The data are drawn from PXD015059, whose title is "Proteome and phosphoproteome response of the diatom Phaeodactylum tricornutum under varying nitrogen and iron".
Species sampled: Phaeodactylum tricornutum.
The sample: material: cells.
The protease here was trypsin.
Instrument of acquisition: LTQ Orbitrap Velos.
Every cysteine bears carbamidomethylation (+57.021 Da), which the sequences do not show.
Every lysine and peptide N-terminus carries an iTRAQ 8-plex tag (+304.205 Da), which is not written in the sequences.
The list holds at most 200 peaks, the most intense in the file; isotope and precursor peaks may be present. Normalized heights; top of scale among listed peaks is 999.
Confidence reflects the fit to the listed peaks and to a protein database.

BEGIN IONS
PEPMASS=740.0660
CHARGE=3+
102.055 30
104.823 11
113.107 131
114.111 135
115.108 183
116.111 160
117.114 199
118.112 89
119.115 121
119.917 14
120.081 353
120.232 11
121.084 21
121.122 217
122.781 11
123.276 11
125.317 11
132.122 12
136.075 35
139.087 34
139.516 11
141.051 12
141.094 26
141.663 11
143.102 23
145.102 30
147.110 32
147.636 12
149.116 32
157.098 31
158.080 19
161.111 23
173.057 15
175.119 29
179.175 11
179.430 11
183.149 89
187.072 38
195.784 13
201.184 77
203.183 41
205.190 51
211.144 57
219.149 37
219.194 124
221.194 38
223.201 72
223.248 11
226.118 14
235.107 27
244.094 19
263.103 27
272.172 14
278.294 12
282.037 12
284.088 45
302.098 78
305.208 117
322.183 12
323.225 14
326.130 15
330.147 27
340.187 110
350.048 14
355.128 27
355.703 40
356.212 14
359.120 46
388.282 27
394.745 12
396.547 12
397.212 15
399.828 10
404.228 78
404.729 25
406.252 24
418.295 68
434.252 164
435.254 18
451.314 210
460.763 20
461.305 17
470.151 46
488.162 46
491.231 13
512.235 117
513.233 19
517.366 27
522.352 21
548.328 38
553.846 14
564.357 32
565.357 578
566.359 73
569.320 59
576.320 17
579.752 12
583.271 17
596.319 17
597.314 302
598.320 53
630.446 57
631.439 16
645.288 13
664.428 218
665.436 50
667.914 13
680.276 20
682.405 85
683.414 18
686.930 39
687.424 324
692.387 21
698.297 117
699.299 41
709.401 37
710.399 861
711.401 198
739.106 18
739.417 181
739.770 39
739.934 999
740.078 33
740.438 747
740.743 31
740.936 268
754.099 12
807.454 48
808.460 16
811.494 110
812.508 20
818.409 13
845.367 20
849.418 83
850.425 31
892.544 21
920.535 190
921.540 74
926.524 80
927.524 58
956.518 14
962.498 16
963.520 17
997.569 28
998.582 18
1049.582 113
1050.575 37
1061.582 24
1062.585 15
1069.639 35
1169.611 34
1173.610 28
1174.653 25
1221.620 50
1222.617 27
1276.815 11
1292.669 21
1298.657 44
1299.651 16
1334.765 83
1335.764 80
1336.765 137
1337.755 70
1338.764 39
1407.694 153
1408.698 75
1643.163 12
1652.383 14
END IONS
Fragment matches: y1 451.31; y2 565.36; y3 664.43; y4 811.49; y4++ 406.25; y5 926.52; y6 997.57; y8 1169.61; y9 1298.66; b1 434.25; b2 597.31; b3 710.40; b4 807.45; b5 920.54; b6 1049.58; b8 1221.62; b9 1292.67; b10 1407.69; y2-NH3 548.33; b3-H2O 692.39; a2 569.32; a3 682.41; a5 892.54; int(GD) 173.06; int(LP-CO) 183.15; int(EG) 187.07; int(LP) 211.14; int(DF-CO) 235.11; int(GDA) 244.09; int(DF) 263.10; int(EGD-H2O) 284.09; int(EGD) 302.10; int(PIE) 340.19; int(GDAD) 359.12; int(PIEGD) 512.24; int(PIEGDA) 583.27; imm(E) 102.06; imm(Y) 136.08; reporter 113.11; reporter 114.11; reporter 115.11; reporter 116.11; reporter 117.11; reporter 118.11; reporter 119.12; reporter 121.12; b1 M+1 435.25; y2 M+1 566.36; b2 M+1 598.32; y3 M+1 665.44; a3 M+1 683.41; b3 M+1 711.40; b4 M+1 808.46; b5 M+1 921.54; y5 M+1 927.52; b8 M+1 1222.62; y9 M+1 1299.65; b10 M+1 1408.70
Peptide matches: {"EYLPIEGDADFVNK": "very high"}
Calculated mass: 2217.1779 Da | Mass error: -0.8 ppm | Share of listed intensity explained: 50% | Bonds covered: 12 of 13 | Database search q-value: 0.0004 | From protein: aspartate transaminase (AAT_1, B7G9Y7) | Residues: 97-110 | Protein's organism: Phaeodactylum tricornutum